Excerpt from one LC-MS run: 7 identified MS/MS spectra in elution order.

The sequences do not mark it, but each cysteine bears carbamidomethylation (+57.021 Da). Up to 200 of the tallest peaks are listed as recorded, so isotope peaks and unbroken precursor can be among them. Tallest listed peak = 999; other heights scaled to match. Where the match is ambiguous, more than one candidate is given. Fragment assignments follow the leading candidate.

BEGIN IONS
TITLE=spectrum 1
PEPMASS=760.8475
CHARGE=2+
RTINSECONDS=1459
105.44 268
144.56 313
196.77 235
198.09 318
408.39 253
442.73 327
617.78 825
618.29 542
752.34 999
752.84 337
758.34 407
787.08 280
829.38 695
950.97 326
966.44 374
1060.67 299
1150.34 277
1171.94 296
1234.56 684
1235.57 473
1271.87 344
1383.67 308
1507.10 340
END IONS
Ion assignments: 758.34 [y6], 829.38 [y7 +A], 966.44 [y8 +H], 1234.56 [y11 +PGN], 617.78 [y11++], 198.09 [b2-H2O], 752.34 [parent-NH3++], 618.29 [y11++ 13C], 752.84 [parent-NH3++ 13C], 1235.57 [y11 13C]
Sequence: QSAPGNHAGFEYSR
Estimated confidence: probable

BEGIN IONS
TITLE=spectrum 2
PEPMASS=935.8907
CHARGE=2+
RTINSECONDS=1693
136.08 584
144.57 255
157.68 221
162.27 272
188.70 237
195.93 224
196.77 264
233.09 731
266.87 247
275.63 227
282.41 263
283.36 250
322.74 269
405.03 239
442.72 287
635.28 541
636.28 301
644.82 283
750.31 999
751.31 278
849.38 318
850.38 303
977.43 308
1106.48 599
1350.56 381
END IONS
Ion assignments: 635.28 [y5], 750.31 [y6 +D], 849.38 [y7 +V], 977.43 [y8 +Q], 1106.48 [y9 +E], 233.09 [b2-H2O], 136.08 [imm Y], 636.28 [y5 13C], 751.31 [y6 13C], 850.38 [y7 13C]
Sequence: YSAEANEEQVDCEQAK
Estimated confidence: probable

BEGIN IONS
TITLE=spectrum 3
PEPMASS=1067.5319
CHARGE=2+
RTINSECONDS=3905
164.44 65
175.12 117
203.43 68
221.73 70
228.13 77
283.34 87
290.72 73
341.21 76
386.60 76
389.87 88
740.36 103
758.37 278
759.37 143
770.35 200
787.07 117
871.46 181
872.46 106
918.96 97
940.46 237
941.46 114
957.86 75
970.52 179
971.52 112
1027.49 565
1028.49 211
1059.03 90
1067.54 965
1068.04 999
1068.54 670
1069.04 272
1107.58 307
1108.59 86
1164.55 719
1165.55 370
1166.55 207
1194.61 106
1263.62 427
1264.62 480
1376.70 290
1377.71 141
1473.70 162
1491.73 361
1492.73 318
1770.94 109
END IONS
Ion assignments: 175.12 [y1 +R], 770.35 [y6], 940.46 [y8 +GL], 1027.49 [y9 +S], 1164.55 [y10 +H], 1263.62 [y11 +V], 1376.70 [y12 +I], 1491.73 [y13 +D], 228.13 [b3 +VAG], 758.37 [b8], 871.46 [b9 +I], 970.52 [b10 +V], 1107.58 [b11 +H], 1194.61 [b12 +S], 740.36 [b8-H2O], 1059.03 [parent-NH3++], 1067.54 [parent++], 759.37 [b8 13C], 872.46 [b9 13C], 941.46 [y8 13C], 971.52 [b10 13C], 1028.49 [y9 13C], 1068.04 [parent++ 13C], 1068.54 [parent++ 13C2], 1069.04 [parent++ 13C3], 1108.59 [b11 13C], 1165.55 [y10 13C], 1166.55 [y10 13C2], 1264.62 [y11 13C], 1377.71 [y12 13C], 1492.73 [y13 13C]
Sequence: VAGASEKDIVHSGLAYTMER
Estimated confidence: probable

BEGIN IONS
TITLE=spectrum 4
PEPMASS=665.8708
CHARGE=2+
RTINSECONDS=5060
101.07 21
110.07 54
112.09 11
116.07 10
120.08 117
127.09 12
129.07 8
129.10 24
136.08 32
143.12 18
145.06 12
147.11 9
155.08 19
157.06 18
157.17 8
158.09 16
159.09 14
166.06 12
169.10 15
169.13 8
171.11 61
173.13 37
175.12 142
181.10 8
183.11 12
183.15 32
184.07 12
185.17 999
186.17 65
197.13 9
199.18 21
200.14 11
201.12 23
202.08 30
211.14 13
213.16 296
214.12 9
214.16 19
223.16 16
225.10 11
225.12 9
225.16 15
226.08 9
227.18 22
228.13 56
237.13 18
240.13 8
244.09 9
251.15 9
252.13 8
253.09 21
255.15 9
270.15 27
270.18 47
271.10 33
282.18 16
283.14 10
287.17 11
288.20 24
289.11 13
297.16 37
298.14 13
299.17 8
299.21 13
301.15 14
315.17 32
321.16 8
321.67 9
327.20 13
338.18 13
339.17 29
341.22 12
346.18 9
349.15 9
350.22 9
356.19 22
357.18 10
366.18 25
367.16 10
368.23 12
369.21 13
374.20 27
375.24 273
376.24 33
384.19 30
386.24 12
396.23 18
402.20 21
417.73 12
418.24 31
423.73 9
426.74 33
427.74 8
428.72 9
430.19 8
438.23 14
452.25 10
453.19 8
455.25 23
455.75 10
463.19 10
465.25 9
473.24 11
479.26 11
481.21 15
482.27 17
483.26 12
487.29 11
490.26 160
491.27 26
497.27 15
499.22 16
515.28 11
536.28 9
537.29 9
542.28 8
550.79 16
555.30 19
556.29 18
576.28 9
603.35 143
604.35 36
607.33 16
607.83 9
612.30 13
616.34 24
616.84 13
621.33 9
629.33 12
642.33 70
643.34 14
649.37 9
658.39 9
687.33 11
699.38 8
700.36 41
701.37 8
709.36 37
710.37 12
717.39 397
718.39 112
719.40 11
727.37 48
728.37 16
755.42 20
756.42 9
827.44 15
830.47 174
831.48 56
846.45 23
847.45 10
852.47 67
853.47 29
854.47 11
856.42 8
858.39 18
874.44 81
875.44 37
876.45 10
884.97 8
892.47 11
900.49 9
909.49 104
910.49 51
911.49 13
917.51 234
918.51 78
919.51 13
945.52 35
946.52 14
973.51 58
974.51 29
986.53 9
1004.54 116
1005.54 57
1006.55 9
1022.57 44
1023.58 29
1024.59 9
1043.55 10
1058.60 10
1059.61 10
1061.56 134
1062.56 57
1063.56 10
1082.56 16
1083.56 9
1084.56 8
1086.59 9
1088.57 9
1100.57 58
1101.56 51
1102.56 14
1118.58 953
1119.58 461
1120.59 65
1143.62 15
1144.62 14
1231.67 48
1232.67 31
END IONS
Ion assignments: 175.12 [y1 +R], 288.20 [y2 +I], 375.24 [y3 +S], 490.26 [y4 +D], 603.35 [y5 +L], 717.39 [y6 +N], 830.47 [y7 +L], 917.51 [y8 +S], 1004.54 [y9 +S], 1061.56 [y10 +G], 1118.58 [y11 +G], 1231.67 [y12 +L], 616.34 [y12++], 213.16 [b2 +VL], 270.18 [b3 +G], 327.20 [b4 +G], 158.09 [y1-NH3], 473.24 [y4-NH3], 699.38 [y6-H2O], 700.36 [y6-NH3], 900.49 [y8-NH3], 986.53 [y9-H2O], 1100.57 [y11-H2O], 550.79 [y11-H2O++], 607.33 [y12-H2O++], 396.23 [b5-H2O], 483.26 [b6-H2O], 185.17 [a2], 299.21 [a4], 143.12 [internal LG-CO], 145.06 [internal GS], 171.11 [internal LG], 173.13 [internal SL-CO], 183.11 [internal SL-H2O], 184.07 [internal GGS-H2O], 200.14 [internal LN-CO], 201.12 [internal SL], 202.08 [internal GGS], 228.13 [internal LN], 289.11 [internal GGSS], 297.16 [internal SLN-H2O], 315.17 [internal SLN], 341.22 [internal LNL], 402.20 [internal SSLN], 430.19 [internal NLDS], 112.09 [imm R-NH3], 186.17 [a2 13C], 214.16 [b2 13C], 376.24 [y3 13C], 491.27 [y4 13C], 604.35 [y5 13C], 607.83 [y12-H2O++ 13C], 616.84 [y12++ 13C], 701.37 [y6-NH3 13C], 718.39 [y6 13C], 719.40 [y6 13C2], 831.48 [y7 13C], 918.51 [y8 13C], 919.51 [y8 13C2], 1005.54 [y9 13C], 1006.55 [y9 13C2], 1062.56 [y10 13C], 1063.56 [y10 13C2], 1101.56 [y11-H2O 13C], 1102.56 [y11-H2O 13C2], 1119.58 [y11 13C], 1120.59 [y11 13C2], 1232.67 [y12 13C]
Sequence: VLGGSSLNLDSIR
Estimated confidence: secure

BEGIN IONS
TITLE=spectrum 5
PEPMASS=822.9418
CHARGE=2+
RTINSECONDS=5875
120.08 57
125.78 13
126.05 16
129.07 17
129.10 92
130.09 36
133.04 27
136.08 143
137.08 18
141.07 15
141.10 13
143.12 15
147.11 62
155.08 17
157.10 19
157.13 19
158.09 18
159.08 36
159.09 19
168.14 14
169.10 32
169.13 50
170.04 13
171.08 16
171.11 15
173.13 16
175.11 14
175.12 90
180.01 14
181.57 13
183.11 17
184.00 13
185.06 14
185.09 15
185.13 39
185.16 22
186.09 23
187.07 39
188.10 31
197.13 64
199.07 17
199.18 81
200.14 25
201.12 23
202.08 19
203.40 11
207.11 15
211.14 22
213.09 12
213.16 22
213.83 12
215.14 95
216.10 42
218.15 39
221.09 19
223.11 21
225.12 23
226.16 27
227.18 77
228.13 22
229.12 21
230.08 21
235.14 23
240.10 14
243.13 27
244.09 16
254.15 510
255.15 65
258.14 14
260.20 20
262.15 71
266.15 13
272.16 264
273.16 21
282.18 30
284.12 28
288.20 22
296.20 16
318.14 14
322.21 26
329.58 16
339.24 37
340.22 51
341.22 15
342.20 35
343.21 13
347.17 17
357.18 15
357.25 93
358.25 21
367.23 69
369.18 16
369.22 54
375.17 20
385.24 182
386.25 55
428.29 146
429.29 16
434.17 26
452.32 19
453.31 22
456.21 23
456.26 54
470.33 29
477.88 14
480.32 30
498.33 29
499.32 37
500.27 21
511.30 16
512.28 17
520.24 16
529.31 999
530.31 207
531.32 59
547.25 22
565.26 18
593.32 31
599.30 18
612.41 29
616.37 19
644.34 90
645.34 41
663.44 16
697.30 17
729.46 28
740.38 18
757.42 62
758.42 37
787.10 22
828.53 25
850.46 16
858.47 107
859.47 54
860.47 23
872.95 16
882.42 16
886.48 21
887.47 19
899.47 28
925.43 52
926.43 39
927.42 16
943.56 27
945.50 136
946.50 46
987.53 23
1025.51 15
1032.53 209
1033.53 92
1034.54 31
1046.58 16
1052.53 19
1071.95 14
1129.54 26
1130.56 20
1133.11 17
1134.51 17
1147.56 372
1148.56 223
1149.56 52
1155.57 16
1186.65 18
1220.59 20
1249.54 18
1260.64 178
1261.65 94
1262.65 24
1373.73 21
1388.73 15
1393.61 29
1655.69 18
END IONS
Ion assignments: 175.12 [y1 +R], 262.15 [y2 +S], 529.31 [y5 +PAV], 644.34 [y6 +D], 757.42 [y7 +I], 858.47 [y8 +T], 945.50 [y9 +S], 1032.53 [y10 +S], 1147.56 [y11 +D], 1260.64 [y12 +I], 1373.73 [y13 +L], 159.08 [b2 +GT], 272.16 [b3 +L], 385.24 [b4 +L], 498.33 [b5 +I], 158.09 [y1-NH3], 343.21 [y3-H2O], 511.30 [y5-H2O], 512.28 [y5-NH3], 1129.54 [y11-H2O], 141.07 [b2-H2O], 254.15 [b3-H2O], 367.23 [b4-H2O], 480.32 [b5-H2O], 357.25 [a4], 470.33 [a5], 141.10 [internal PA-CO], 143.12 [internal AV-CO], 169.10 [internal PA], 171.11 [internal AV], 185.09 [internal DP-CO], 197.13 [internal TL-H2O], 199.18 [internal LL-CO], 201.12 [internal ID-CO], 213.09 [internal DP], 215.14 [internal TL], 227.18 [internal LL], 229.12 [internal ID], 258.14 [internal AVS], 284.12 [internal DPA], 342.20 [internal LID], 255.15 [b3-H2O 13C], 273.16 [b3 13C], 358.25 [a4 13C], 386.25 [b4 13C], 530.31 [y5 13C], 531.32 [y5 13C2], 645.34 [y6 13C], 758.42 [y7 13C], 859.47 [y8 13C], 860.47 [y8 13C2], 946.50 [y9 13C], 1033.53 [y10 13C], 1034.54 [y10 13C2], 1130.56 [y11-H2O 13C], 1148.56 [y11 13C], 1149.56 [y11 13C2], 1261.65 [y12 13C], 1262.65 [y12 13C2]
Sequence: GTLLIDSSTIDPAVSR
Estimated confidence: secure

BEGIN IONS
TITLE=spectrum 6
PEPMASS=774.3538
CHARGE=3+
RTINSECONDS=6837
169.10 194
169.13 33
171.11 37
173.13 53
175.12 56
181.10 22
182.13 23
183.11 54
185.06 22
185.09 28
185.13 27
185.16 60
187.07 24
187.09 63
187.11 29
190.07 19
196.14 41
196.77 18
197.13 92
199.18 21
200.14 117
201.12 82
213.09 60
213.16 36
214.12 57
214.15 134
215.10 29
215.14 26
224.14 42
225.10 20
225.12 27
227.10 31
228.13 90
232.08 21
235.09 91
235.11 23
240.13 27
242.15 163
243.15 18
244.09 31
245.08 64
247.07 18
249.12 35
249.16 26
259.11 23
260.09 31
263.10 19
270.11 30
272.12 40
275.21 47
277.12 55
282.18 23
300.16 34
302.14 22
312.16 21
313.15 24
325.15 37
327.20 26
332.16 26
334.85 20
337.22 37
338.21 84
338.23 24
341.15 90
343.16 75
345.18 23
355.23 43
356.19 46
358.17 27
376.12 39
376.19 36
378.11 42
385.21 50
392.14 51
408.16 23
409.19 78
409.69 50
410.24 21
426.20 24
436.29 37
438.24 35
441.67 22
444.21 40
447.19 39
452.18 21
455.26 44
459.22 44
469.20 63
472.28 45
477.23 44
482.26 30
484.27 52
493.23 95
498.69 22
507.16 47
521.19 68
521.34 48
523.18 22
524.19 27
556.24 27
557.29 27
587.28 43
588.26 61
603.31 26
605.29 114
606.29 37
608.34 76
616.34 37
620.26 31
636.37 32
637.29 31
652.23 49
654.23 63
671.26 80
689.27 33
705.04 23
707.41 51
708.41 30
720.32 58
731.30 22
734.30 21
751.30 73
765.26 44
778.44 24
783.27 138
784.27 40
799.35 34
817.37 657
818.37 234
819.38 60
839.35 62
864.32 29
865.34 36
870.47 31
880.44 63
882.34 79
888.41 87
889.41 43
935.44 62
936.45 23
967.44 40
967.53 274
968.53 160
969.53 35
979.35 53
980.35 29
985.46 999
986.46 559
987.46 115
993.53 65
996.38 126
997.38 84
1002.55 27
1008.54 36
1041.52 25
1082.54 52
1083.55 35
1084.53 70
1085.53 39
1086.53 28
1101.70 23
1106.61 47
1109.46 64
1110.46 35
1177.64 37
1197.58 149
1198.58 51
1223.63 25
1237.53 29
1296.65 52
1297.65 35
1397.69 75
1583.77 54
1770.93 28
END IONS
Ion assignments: 477.23 [y4], 605.29 [y5 +Q], 720.32 [y6 +D], 817.37 [y7 +P], 409.19 [y7++], 888.41 [y8 +A], 985.46 [y9 +P], 493.23 [y9++], 1084.53 [y10 +V], 378.11 [b3 +MMD], 507.16 [b4 +E], 654.23 [b5 +F], 783.27 [b6 +E], 882.34 [b7 +V], 996.38 [b8 +N], 1109.46 [b9 +I], 1237.53 [b10 +Q], 459.22 [y4-H2O], 587.28 [y5-H2O], 588.26 [y5-NH3], 799.35 [y7-H2O], 967.44 [y9-H2O], 245.08 [b2-H2O], 765.26 [b6-H2O], 864.32 [b7-H2O], 979.35 [b8-NH3], 235.09 [a2], 169.10 [internal PA], 169.13 [internal VP-CO], 185.09 [internal PD-CO], 197.13 [internal VP], 200.14 [internal NI-CO], 213.09 [internal PD], 214.12 [internal VN], 214.15 [internal IQ-CO], 228.13 [internal NI], 242.15 [internal IQ], 244.09 [internal DQ], 247.07 [internal MD], 249.12 [internal EF-CO], 259.11 [internal EF-H2O], 277.12 [internal EF], 325.15 [internal EVN-H2O], 327.20 [internal VNI], 341.15 [internal PDQ], 343.16 [internal EVN], 356.19 [internal NIQ], 376.12 [internal MDE], 376.19 [internal FEV], 392.14 [internal DEF], 455.26 [internal VNIQ], 469.20 [internal PDQQ], 521.19 [internal DEFE], 523.18 [internal MDEF], 556.24 [internal PDQQS], 637.29 [internal PAPDQQ], 671.26 [internal PDQQSD], 243.15 [internal IQ 13C], 409.69 [y7++ 13C], 606.29 [y5 13C], 784.27 [b6 13C], 818.37 [y7 13C], 819.38 [y7 13C2], 889.41 [y8 13C], 980.35 [b8-NH3 13C], 986.46 [y9 13C], 987.46 [y9 13C2], 997.38 [b8 13C], 1085.53 [y10 13C], 1086.53 [y10 13C2], 1110.46 [b9 13C]
Sequence: MMDEFEVNIQVPAPDQQSDK
Estimated confidence: secure

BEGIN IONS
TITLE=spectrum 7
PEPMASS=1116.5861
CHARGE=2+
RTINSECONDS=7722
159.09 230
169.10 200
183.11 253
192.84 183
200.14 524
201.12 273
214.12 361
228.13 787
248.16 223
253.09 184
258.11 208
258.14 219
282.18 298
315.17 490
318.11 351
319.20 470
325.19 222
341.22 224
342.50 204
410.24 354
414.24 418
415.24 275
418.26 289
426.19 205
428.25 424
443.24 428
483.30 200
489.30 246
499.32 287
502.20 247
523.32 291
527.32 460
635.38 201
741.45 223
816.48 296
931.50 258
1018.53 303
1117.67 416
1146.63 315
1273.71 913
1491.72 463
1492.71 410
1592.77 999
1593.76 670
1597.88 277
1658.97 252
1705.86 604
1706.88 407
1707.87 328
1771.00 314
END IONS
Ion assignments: 248.16 [y2 +TK], 319.20 [y3 +A], 418.26 [y4 +V], 489.30 [y5 +A], 816.48 [y8 +VLD], 931.50 [y9 +D], 1491.72 [y14], 1592.77 [y15 +T], 1705.86 [y16 +L], 201.12 [b2 +VT], 414.24 [b4 +VN], 527.32 [b5 +I], 741.45 [b7 +LT], 183.11 [b2-H2O], 282.18 [b3-H2O], 499.32 [a5], 315.17 [internal TVN], 341.22 [internal NIL], 428.25 [internal TVNI], 1492.71 [y14 13C]
Sequence: VTVNILTSDQTEDVLDAVATK
Estimated confidence: secure

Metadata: The sample was taken from Dicentrarchus labrax. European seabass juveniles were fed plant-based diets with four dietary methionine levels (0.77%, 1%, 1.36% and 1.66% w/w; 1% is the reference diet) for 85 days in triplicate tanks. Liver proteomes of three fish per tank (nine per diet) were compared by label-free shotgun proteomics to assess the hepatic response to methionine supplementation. The sample: material: liver; time: 85 days of feeding. The peptides result from digestion with trypsin. Spectra from Q Exactive.